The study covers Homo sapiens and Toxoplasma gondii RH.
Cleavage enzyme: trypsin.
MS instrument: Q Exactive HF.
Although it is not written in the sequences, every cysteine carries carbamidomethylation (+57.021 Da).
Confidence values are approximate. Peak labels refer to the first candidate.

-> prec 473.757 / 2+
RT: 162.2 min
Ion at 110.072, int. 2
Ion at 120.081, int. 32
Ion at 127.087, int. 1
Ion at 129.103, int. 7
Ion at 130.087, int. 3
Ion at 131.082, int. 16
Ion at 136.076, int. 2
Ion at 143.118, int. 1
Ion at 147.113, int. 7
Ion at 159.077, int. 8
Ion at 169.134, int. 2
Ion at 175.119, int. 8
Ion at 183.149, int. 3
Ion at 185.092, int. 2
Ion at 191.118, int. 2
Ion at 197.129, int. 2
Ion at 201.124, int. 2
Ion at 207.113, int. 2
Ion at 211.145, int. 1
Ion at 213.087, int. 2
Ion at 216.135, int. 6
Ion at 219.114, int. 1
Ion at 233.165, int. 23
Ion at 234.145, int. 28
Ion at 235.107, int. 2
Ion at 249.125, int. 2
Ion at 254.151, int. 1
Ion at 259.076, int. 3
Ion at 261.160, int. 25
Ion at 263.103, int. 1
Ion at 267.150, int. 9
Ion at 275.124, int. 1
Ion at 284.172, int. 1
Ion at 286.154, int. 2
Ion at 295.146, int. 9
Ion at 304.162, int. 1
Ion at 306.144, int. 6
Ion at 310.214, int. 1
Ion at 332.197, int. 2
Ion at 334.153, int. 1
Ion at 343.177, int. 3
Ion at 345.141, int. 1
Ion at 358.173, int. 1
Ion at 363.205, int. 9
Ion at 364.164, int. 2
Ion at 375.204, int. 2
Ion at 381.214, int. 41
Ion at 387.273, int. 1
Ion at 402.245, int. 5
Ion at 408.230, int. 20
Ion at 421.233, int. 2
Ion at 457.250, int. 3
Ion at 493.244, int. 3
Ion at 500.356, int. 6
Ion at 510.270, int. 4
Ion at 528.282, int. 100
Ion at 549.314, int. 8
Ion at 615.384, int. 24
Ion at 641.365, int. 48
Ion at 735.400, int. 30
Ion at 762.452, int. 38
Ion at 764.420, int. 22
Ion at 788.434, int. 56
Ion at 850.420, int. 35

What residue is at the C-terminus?
Lysine, symbol K.

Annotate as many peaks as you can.
| m/z | ion |
|---|---|
| 147.113 | y1 |
| 234.145 | y2 |
| 381.214 | y3 |
| 528.282 | y4 |
| 641.365 | y5 |
| 788.434 | y6 |
| 159.077 | b2 |
| 306.144 | b3 |
| 129.103 | y1-H2O |
| 130.087 | y1-NH3 |
| 216.135 | y2-H2O |
| 363.205 | y3-H2O |
| 510.270 | y4-H2O |
| 421.233 | y7-H2O++ |
| 131.082 | a2 |
| 191.118 | internal AF-CO |
| 207.113 | internal FS-CO |
| 219.114 | internal AF |
| 233.165 | internal FI-CO |
| 235.107 | internal FS |
| 261.160 | internal FI |
| 267.150 | internal FF-CO |
| 295.146 | internal FF |
| 332.197 | internal AFI |
| 408.230 | internal FIF |
| 120.081 | immonium F |

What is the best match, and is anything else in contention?
SAFIFFSK
Confidence in the match: 0.99
Other possibilities: n/a

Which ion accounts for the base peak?
m/z 528.282 represents y4, namely the last 4 residues (FFSK), charge 1+.

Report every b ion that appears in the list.
b2 and b3.